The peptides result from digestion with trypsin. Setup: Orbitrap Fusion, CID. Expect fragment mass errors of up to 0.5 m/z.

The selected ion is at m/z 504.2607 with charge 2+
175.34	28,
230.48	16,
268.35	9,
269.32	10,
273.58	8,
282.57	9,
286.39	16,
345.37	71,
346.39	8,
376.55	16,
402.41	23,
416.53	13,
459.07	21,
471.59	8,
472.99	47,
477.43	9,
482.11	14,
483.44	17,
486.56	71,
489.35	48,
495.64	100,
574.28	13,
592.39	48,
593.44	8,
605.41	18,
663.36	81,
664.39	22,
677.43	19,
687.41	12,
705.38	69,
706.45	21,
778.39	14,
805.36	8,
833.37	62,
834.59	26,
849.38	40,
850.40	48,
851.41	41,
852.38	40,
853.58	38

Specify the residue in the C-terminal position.
Arginine, symbol R.

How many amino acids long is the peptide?
7 residues long.

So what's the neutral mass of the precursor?
The expression (m/z − 1.00728) × 2 evaluates to 1006.507 Da.

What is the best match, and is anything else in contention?
[+229.1629]-DGGM[+15.9949]VQR (confidence 95%)

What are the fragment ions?
y1	175.34
y6	663.36
b1	345.37
b5	705.38
b6	833.37
b5-H2O	687.41
a5	677.43
a6	805.36
y3 or b2	402.41
prec-H2O 2+	495.64
y6 iso1	664.39
b5 iso1	706.45